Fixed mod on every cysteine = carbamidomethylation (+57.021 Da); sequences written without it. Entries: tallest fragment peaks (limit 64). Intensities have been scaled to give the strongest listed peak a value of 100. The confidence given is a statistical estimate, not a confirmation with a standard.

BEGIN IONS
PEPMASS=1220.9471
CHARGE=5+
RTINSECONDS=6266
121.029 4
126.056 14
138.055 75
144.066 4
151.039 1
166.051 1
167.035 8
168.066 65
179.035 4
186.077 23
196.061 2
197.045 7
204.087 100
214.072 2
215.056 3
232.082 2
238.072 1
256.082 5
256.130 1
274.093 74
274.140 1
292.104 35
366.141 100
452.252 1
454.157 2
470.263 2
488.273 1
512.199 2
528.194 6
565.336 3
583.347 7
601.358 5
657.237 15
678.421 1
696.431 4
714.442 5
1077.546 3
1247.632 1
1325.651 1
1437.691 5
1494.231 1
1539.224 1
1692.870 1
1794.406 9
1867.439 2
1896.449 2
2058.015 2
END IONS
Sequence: unassigned
Measured neutral mass: 6099.699 Da

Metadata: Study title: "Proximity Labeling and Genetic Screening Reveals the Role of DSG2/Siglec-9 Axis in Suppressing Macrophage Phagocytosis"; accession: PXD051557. Sample from Homo sapiens. Recorded for this sample: strain: A375 melanoma cell line; material: cells; extract: streptavidin enrichment of biotinylated proteins. Proteins were subjected to digestion with trypsin. Setup: Q Exactive, HCD.